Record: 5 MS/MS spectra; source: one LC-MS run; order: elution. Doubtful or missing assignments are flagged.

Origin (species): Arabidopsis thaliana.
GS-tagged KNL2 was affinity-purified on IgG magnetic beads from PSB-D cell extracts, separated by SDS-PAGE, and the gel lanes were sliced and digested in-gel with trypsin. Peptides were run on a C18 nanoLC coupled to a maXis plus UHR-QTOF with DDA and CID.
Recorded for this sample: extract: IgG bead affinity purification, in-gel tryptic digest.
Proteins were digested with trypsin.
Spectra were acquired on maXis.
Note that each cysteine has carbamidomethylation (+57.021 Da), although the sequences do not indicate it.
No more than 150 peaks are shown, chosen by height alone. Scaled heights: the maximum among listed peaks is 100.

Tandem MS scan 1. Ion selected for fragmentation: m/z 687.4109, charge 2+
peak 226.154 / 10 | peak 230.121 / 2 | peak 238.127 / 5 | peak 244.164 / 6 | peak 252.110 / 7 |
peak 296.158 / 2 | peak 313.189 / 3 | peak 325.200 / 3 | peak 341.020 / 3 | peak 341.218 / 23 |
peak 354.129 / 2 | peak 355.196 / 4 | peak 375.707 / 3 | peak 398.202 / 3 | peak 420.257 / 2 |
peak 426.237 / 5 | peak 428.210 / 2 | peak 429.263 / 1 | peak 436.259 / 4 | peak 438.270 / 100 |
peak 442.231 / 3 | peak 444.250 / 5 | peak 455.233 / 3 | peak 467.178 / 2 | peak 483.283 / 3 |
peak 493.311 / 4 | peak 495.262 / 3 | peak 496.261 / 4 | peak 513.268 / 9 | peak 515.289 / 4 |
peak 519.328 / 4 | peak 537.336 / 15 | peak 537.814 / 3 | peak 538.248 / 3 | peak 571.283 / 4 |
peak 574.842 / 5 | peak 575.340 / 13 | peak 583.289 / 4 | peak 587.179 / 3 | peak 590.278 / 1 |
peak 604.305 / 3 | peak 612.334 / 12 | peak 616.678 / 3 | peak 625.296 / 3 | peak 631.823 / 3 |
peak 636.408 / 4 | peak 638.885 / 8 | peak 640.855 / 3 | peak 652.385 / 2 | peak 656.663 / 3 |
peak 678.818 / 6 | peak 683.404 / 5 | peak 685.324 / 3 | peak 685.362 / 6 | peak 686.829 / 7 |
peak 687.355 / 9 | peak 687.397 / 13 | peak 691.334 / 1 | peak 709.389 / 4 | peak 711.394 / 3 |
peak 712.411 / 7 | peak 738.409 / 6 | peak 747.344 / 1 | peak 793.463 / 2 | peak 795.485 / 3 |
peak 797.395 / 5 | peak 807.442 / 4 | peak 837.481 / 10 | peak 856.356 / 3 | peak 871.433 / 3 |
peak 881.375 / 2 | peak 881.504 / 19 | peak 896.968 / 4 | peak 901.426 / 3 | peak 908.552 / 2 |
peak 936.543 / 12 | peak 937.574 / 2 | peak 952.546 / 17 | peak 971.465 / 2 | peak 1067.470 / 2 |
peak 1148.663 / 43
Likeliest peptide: PKPVASSAVVPPPK, 99%
Explained peaks:
y2: 244.164
y3: 341.218
y4: 438.270
y5: 537.336
y6: 636.408
y9: 881.504
y10: 952.546
y12: 1148.663
y12^2: 574.842
y13^2: 638.885
b2: 226.154
b5: 493.311
b8: 738.409
b9: 837.481
b10: 936.543
y4-H2O: 420.257
a10: 908.552
internal PVAS: 355.196
internal PVASS: 442.231
internal PVASSA: 513.268

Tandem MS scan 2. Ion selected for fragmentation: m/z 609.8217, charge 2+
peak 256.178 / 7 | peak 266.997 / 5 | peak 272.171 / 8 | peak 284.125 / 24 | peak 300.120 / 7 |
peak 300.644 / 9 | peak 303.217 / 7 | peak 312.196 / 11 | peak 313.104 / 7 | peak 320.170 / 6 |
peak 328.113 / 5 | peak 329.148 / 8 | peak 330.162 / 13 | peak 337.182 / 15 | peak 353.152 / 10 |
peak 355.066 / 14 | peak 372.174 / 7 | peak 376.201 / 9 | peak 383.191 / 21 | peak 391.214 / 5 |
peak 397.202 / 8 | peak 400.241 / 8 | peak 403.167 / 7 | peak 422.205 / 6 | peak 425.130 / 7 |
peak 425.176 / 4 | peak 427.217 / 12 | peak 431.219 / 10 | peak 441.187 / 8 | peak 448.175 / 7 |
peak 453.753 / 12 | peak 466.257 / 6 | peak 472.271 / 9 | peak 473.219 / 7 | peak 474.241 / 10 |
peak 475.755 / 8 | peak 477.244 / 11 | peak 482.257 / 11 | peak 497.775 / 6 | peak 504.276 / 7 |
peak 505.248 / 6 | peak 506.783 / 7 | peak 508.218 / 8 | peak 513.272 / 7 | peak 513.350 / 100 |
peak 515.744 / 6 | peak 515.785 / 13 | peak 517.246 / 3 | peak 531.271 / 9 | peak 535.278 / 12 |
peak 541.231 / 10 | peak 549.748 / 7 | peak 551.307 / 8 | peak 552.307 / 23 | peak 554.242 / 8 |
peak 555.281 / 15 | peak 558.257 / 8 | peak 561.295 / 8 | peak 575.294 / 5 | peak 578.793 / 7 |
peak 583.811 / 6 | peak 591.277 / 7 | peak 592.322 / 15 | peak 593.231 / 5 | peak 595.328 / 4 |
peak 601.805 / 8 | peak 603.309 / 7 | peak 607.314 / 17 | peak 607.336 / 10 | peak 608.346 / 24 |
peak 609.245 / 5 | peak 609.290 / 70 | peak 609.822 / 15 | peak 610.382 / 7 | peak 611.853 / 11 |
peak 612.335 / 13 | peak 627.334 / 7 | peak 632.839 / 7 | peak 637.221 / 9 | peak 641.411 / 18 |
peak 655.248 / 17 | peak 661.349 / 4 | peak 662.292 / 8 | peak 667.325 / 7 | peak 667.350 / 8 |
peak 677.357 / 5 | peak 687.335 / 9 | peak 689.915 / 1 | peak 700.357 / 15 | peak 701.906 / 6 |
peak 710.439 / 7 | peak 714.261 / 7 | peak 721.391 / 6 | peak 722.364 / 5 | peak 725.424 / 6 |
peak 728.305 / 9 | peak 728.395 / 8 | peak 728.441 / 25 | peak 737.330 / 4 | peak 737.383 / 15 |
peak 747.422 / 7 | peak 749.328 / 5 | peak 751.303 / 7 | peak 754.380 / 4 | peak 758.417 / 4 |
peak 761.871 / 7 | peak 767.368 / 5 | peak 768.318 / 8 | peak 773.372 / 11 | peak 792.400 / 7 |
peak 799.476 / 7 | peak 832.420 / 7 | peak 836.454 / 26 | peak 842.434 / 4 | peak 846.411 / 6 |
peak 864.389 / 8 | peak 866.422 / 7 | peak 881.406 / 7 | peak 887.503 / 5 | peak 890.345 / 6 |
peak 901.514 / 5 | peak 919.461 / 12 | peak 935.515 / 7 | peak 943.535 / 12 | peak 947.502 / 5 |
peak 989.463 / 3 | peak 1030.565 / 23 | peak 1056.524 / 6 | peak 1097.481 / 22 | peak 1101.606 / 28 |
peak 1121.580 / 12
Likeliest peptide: PGEVVKPDSYK, 70%; another sequence or form, 30%
Explained peaks:
y3: 397.202
y6: 737.383
y7: 836.454
y8: 935.515
y10: 1121.580
y10^2: 561.295
b3: 284.125
b4: 383.191
b5: 482.257
y5-H2O: 591.277
prec^2: 609.822

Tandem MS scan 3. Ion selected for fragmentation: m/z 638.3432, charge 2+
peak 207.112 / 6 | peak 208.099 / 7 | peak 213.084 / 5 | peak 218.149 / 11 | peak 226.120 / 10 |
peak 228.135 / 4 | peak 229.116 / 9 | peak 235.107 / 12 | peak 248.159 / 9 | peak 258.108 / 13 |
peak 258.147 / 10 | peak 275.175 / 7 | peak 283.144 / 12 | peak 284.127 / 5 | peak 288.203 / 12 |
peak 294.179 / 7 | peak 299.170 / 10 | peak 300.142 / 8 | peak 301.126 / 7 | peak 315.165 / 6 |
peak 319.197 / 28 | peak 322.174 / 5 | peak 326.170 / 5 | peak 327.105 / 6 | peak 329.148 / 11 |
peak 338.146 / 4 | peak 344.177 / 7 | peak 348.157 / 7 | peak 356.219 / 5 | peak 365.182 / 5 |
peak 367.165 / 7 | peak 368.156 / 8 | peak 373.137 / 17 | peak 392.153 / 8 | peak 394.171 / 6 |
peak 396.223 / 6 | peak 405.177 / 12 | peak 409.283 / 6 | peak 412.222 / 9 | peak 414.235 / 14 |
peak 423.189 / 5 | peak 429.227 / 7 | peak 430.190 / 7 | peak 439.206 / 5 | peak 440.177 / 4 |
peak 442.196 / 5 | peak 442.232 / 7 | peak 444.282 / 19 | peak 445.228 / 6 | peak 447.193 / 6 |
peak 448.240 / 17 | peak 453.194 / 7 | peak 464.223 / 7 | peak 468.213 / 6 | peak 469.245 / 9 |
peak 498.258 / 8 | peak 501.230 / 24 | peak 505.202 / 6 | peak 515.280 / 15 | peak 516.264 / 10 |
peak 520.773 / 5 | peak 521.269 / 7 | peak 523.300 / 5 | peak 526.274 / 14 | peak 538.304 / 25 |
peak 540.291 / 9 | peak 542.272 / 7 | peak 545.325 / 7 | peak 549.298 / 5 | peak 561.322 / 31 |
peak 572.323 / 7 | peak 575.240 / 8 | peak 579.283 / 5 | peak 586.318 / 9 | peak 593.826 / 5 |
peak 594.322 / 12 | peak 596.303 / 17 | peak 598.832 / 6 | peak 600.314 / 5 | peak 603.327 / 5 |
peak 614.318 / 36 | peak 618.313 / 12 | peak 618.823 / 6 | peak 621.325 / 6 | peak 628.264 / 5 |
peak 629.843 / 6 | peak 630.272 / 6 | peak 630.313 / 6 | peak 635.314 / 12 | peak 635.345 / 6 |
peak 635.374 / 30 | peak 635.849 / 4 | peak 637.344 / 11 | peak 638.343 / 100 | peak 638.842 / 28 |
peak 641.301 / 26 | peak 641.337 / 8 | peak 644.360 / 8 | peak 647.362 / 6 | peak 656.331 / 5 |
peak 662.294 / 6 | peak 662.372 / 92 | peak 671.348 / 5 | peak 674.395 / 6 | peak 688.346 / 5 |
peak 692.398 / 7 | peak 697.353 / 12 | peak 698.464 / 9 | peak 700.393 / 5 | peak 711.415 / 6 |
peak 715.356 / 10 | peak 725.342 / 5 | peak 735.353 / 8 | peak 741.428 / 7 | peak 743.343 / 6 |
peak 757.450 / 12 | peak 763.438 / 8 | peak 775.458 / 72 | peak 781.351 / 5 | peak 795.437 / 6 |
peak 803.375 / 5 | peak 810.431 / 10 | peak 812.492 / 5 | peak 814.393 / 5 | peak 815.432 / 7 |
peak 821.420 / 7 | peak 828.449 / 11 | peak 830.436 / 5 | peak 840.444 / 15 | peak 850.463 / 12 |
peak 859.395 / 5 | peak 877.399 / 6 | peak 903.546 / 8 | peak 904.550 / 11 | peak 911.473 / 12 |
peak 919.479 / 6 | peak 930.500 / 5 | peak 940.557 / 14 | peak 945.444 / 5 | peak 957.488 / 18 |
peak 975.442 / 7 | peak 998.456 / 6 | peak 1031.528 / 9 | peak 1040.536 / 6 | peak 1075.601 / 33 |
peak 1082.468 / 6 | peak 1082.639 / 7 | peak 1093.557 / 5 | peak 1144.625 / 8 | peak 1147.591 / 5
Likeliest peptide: AEGDKITLETAK, 99%
Explained peaks:
y2: 218.149
y3: 319.197
y4: 448.240
y5: 561.322
y6: 662.372
y7: 775.458
y8: 903.546
y10: 1075.601
y10^2: 538.304
b3: 258.108
b4: 373.137
b5: 501.230
b6: 614.318
b7: 715.356
b8: 828.449
b9: 957.488
y6-H2O: 644.360
y7-H2O: 757.450
y11-H2O^2: 593.826
y11-NH3^2: 594.322
b6-H2O: 596.303
b7-H2O: 697.353
b8-H2O: 810.431
b10-H2O: 1040.536
b10-H2O^2: 520.773
a6: 586.318
prec^2: 638.343
internal GDKI: 414.235
internal EGDK: 430.190
internal TLET: 445.228
prec^2 13C: 638.842

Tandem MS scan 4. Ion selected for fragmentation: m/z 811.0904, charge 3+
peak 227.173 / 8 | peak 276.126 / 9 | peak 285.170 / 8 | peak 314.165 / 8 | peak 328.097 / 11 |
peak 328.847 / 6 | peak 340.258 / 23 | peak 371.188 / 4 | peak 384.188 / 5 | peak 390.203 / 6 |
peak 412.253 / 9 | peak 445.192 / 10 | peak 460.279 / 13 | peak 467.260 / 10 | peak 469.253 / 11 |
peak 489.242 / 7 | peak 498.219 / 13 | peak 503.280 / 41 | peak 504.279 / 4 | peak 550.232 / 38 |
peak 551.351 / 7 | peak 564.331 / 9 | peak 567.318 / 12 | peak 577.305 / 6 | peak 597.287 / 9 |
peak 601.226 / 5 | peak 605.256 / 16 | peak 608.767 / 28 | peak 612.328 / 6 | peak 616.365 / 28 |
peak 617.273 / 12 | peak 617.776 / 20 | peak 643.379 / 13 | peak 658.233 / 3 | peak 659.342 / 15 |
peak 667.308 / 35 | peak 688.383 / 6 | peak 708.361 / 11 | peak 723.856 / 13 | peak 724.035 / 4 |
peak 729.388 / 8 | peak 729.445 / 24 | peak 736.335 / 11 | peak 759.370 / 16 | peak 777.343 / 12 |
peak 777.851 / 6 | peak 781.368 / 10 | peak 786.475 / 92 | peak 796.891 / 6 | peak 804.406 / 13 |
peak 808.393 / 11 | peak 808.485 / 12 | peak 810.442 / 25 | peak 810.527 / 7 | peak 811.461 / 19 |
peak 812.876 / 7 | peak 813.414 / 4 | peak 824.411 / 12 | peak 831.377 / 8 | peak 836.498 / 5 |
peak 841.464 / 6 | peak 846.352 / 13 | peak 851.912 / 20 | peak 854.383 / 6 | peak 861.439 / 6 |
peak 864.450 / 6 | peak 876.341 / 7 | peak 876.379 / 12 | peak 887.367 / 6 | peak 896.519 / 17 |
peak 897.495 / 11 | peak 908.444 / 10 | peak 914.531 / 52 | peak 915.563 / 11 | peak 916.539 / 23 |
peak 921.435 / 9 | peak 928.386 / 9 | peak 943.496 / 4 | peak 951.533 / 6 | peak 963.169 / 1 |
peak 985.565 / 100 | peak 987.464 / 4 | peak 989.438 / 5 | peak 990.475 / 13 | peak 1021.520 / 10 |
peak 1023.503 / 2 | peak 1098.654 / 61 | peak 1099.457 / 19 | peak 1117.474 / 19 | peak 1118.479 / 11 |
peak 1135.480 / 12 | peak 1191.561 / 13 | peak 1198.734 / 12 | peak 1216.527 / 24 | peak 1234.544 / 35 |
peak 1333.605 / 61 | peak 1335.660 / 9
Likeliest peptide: TN[Deamidated]DLAGDGTTTSVVLAQGLIAEGVK, 85%; another sequence or form, 15%
Explained peaks:
y5: 503.280
y6: 616.365
y7: 729.445
y8: 786.475
y9: 914.531
y10: 985.565
y11: 1098.654
b4: 445.192
b9: 846.352
b12: 1135.480
b13: 1234.544
b14: 1333.605
y9-H2O: 896.519
y9-NH3: 897.495
b5-H2O: 498.219
b12-H2O: 1117.474
b13-H2O: 1216.527
internal LI: 227.173
internal VLAQ: 412.253
y5 13C: 504.279
b12-H2O 13C: 1118.479

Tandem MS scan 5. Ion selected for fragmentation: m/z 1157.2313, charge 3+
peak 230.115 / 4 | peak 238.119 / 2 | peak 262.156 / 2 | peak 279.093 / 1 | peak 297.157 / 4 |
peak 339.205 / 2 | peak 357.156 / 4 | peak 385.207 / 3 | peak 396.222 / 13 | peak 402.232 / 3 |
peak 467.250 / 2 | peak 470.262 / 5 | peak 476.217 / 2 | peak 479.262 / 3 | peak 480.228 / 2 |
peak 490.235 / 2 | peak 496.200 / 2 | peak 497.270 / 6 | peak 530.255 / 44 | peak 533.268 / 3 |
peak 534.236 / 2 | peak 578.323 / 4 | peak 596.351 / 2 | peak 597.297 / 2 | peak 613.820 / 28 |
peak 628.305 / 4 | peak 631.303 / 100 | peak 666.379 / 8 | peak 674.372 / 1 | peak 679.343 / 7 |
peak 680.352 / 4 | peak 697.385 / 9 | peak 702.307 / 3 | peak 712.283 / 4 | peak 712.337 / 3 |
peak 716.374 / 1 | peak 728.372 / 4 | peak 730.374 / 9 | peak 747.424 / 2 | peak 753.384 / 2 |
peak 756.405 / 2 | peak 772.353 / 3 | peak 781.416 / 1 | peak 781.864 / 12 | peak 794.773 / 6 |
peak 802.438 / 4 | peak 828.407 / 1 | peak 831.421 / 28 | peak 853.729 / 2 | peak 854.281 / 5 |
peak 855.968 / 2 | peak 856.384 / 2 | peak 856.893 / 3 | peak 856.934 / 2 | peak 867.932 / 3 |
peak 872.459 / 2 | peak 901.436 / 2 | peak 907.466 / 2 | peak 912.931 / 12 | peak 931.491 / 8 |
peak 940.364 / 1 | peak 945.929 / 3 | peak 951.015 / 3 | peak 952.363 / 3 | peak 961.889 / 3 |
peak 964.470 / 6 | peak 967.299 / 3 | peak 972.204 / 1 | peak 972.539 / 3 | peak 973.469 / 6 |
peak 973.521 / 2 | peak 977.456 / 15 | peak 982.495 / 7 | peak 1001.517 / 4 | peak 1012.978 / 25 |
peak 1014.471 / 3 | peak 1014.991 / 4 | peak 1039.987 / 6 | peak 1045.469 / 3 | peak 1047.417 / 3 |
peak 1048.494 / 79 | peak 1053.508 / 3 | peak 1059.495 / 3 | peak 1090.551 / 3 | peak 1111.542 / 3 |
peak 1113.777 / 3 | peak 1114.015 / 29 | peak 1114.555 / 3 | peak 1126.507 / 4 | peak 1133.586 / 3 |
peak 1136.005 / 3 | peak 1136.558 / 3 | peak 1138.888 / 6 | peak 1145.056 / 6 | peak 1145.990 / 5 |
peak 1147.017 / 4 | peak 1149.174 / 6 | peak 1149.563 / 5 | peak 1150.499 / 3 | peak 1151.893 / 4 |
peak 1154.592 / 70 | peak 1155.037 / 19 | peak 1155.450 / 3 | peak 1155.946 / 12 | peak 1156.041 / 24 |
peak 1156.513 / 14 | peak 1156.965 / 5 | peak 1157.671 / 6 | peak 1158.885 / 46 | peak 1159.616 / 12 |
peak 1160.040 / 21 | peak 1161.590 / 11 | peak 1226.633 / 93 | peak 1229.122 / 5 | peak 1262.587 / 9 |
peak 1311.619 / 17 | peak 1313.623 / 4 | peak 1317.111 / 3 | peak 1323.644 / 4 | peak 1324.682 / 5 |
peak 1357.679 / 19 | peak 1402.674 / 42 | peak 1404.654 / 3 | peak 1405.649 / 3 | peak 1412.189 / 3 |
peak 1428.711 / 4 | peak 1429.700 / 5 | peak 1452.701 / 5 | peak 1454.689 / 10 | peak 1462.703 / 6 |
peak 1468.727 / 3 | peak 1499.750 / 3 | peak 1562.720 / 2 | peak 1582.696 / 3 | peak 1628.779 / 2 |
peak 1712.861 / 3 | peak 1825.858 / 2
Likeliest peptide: LINEPVEGEENVM[Oxidation]EQLEAAMPQAVTVTPEER isolated at M+1, 85%; another sequence or form, 15%
Explained peaks:
y4: 530.255
y5: 631.303
y6: 730.374
y7: 831.421
y9: 1001.517
y11: 1226.633
y11^2: 613.820
y12: 1357.679
y12^2: 679.343
y13: 1428.711
y14: 1499.750
y15: 1628.779
b4: 470.262
b6: 666.379
b12: 1323.644
b9-NH3: 964.470
b14-NH3: 1582.696
internal PQA: 297.157
internal MPQ: 357.156
internal LEAA: 385.207
internal PQAV: 396.222
internal PQAVT: 497.270